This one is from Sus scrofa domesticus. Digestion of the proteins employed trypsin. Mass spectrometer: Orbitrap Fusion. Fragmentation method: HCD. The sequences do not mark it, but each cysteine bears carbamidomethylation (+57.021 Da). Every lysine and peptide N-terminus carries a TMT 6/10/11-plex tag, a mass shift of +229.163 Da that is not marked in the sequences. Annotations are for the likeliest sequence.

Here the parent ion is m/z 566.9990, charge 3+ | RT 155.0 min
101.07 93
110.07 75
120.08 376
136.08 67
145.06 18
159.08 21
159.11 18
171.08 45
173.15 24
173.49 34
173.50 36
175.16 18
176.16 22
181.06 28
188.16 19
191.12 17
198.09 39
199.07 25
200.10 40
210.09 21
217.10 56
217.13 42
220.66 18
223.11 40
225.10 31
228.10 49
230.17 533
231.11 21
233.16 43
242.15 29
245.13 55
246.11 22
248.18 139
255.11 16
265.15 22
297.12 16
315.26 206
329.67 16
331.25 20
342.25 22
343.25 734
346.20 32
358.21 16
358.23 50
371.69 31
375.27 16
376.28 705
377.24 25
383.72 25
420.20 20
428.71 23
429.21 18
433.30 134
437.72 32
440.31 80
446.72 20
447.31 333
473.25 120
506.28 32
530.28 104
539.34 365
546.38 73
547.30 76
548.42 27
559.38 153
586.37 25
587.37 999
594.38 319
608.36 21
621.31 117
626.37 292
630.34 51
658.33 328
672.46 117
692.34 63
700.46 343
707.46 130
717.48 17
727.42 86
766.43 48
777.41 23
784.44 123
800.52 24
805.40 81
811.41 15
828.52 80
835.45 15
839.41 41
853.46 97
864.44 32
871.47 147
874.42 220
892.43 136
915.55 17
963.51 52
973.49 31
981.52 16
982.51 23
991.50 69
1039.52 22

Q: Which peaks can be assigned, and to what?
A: 376.28 [y1+] | 539.34 [y2+] | 626.37 [y3+] | 727.42 [y4+] | 784.44 [y5+] | 871.47 [y6+] | 630.34 [y9++] | 343.25 [b1+] | 440.31 [b2+] | 587.37 [b3+] | 700.46 [b4+] | 828.52 [b5+] | 915.55 [b6+] | 608.36 [y3-H2O+] | 766.43 [y5-H2O+] | 383.72 [y5-H2O++] | 853.46 [y6-H2O+] | 981.52 [y7-H2O+] | 982.51 [y7-NH3+] | 315.26 [a1+] | 559.38 [a3+] | 672.46 [a4+] | 800.52 [a5+] | 145.06 [SG internal] | 159.08 [GT internal] | 217.13 [PF-CO internal] | 228.10 [SGT-H2O internal] | 242.15 [LQ internal] | 245.13 [PF internal] | 246.11 [SGT internal] | 358.21 [PFL internal] | 101.07 [Q immonium] | 120.08 [F immonium] | 136.08 [Y immonium] | 230.17 [tag ion]

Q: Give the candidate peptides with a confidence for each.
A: IPFLQSGTSYK
Match confidence: 0.99
Another precursor seems to contribute: QDGQFSVLFAK, 3+, precursor 566.66. Ions: 447.31 [y2+] | 473.25 [b2+] | 530.28 [b3+] | 594.38 [y3+] | 658.33 [b4+] | 707.46 [y4+] | 805.40 [b5+] | 892.43 [b6+] | 991.50 [b7+]